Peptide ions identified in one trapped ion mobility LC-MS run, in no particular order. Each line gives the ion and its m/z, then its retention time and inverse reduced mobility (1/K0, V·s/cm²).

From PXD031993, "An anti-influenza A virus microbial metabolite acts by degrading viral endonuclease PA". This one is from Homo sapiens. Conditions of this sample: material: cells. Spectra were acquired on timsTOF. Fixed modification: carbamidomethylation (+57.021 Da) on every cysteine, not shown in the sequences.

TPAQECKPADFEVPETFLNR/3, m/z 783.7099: 56.4 min, 1/K0 0.938
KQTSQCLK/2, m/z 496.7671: 1.1 min, 1/K0 0.831
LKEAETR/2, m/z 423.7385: 3.8 min, 1/K0 0.793
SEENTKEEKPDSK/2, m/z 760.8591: 0.1 min, 1/K0 0.975
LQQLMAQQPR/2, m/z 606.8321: 22.9 min, 1/K0 0.932
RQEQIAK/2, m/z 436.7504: 2.6 min, 1/K0 0.792
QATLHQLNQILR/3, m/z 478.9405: 39.7 min, 1/K0 0.798
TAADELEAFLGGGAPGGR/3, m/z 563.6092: 73.6 min, 1/K0 0.870
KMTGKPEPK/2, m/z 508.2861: 0.6 min, 1/K0 0.833
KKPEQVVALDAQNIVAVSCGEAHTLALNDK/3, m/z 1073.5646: 58.9 min, 1/K0 1.259
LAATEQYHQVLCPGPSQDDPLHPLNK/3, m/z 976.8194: 43.7 min, 1/K0 1.081
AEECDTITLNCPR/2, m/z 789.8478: 28.7 min, 1/K0 1.042
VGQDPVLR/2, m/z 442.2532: 16.4 min, 1/K0 0.801
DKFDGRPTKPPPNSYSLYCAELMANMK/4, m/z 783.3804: 52.5 min, 1/K0 0.920
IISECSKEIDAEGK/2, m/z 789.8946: 14.6 min, 1/K0 1.064
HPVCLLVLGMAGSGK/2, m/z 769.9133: 55.9 min, 1/K0 1.057
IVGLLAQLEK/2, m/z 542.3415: 61.5 min, 1/K0 0.882
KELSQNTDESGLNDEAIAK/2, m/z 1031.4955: 20.8 min, 1/K0 1.202
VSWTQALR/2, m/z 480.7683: 39.2 min, 1/K0 0.828
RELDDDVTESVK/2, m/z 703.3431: 18.2 min, 1/K0 1.014
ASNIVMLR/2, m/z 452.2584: 31.8 min, 1/K0 0.821
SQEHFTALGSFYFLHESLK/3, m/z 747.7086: 65.2 min, 1/K0 1.022
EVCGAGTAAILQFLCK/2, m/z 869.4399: 79.9 min, 1/K0 1.112
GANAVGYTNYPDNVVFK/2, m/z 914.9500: 49.1 min, 1/K0 1.139
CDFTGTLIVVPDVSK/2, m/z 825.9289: 67.9 min, 1/K0 1.080
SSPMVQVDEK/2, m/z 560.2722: 18.1 min, 1/K0 0.887
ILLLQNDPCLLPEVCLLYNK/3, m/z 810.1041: 86.5 min, 1/K0 1.063
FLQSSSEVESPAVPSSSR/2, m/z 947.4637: 33.6 min, 1/K0 1.137
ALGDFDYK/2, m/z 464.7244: 33.0 min, 1/K0 0.809
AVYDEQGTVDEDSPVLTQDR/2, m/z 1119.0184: 38.6 min, 1/K0 1.219
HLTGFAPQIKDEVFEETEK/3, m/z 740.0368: 46.8 min, 1/K0 0.926
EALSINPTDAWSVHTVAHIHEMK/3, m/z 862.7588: 49.8 min, 1/K0 1.020
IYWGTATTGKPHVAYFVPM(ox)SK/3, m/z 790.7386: 46.2 min, 1/K0 1.023
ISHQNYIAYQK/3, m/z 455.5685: 14.2 min, 1/K0 0.761
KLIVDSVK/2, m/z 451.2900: 16.9 min, 1/K0 0.824
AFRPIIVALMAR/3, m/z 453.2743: 68.0 min, 1/K0 0.787
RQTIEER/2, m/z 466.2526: 6.8 min, 1/K0 0.835
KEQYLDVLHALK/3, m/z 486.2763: 45.7 min, 1/K0 0.802
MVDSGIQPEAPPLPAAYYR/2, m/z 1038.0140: 58.9 min, 1/K0 1.204
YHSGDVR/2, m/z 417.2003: 4.0 min, 1/K0 0.787
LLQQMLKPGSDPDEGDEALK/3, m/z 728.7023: 42.2 min, 1/K0 0.920
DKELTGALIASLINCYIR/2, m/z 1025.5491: 88.4 min, 1/K0 1.207
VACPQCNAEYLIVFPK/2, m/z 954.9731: 66.2 min, 1/K0 1.209
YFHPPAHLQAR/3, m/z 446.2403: 17.8 min, 1/K0 0.839
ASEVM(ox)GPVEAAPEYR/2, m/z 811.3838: 28.1 min, 1/K0 1.042
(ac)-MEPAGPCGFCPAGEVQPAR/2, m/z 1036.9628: 56.8 min, 1/K0 1.185
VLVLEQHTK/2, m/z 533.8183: 16.4 min, 1/K0 0.905
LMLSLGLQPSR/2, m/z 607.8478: 60.0 min, 1/K0 0.935
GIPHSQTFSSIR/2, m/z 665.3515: 23.6 min, 1/K0 0.979
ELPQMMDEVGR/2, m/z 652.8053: 43.3 min, 1/K0 0.947
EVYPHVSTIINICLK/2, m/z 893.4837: 62.2 min, 1/K0 1.144
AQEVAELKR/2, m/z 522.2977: 9.3 min, 1/K0 0.879
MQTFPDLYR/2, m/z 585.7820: 48.3 min, 1/K0 0.915
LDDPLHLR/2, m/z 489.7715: 34.9 min, 1/K0 0.867
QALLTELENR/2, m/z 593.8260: 45.3 min, 1/K0 0.943
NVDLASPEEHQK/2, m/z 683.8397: 12.8 min, 1/K0 0.993
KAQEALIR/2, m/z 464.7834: 9.5 min, 1/K0 0.812
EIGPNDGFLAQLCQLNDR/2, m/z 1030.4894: 74.1 min, 1/K0 1.184
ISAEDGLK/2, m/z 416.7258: 14.3 min, 1/K0 0.785
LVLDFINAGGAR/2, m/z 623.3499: 64.1 min, 1/K0 0.935